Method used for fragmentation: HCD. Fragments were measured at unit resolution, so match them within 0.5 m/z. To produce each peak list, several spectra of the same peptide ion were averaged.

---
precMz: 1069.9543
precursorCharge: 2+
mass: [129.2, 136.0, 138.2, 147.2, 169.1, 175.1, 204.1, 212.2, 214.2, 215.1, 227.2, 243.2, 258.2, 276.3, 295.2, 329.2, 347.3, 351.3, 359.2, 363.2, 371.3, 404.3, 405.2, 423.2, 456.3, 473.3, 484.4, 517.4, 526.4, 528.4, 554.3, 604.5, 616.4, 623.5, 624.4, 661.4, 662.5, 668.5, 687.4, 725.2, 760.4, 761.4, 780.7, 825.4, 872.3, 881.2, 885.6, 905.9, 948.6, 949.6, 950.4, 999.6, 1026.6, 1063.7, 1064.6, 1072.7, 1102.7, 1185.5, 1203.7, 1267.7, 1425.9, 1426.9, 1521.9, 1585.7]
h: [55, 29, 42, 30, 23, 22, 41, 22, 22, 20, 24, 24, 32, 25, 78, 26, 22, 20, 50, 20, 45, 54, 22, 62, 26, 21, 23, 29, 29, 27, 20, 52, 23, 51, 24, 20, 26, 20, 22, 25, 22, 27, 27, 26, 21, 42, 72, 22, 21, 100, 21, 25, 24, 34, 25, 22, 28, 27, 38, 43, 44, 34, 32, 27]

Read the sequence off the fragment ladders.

The precursor m/z of 1069.9543 at charge 2+ translates to a neutral mass of 2137.894 Da.

The y ladder begins at 19.018 (water plus a proton) and is read from the C-terminus:
y1 147.2: +128.2 = K/Q
y2 276.3: +129.1 = E
y3 347.3: +71.0 = A
y4 404.3: +57.0 = G
y5 517.4: +113.1 = L/I
y6 604.5: +87.1 = S
y ion 949.6: +345.1 = a gap, left open
y ion 1063.7: +114.1 = N
y ion 1267.7: +204.0 = a mass that would fit C + T, or F + G, or G + M(+15.99)
y ion 1585.7: +318.0 = a gap, left open
Going from the last y ion to the whole peptide (MH+): 553.2 = a gap, left open

From a start of one proton (1.007), the b ions read from the N-terminal end:
b2 295.2: +294.2 = a mass that would fit F + F, or F + M(+15.99), or M + Y, or M(+15.99) + M(+15.99)
b3 423.2: +128.0 = K/Q
b4 554.3: +131.1 = M
b ion 668.5: +114.2 = a mass that would fit N, or G + G
b ion 872.3: +203.8 = a mass that would fit C + T, or F + G, or G + M(+15.99)

Putting the steps together: [294.2 Da](K/Q)M[114.2 Da][203.8 Da][204.0 Da]N[345.1 Da]SLGAE(K/Q). This is not a full sequence. L = Leu or Ile.

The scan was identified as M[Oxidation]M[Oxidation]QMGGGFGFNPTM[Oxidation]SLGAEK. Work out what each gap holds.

- M[Oxidation]M[Oxidation]: calculated 294.071, observed 294.2
- GG: calculated 114.043, observed 114.2
- GF: calculated 204.090, observed 203.8
- GF: calculated 204.090, observed 204.0
- PTM[Oxidation]: calculated 345.136, observed 345.1
Its calculated mass is 2137.894 Da, and the precursor gives 2137.894.

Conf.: firm
Ion assignments:
- y1-H2O, 129.2
- y1, 147.2
- y2-H2O, 258.2
- y2, 276.3
- b2, 295.2
- y3-H2O, 329.2
- y3, 347.3
- y4, 404.3
- b3, 423.2
- y5, 517.4
- b4, 554.3
- y6, 604.5
- b6, 668.5
- b8, 872.3
- y9, 949.6
- y9 13C, 950.4
- y10, 1063.7
- y10 13C, 1064.6
- y12, 1267.7
- y16, 1585.7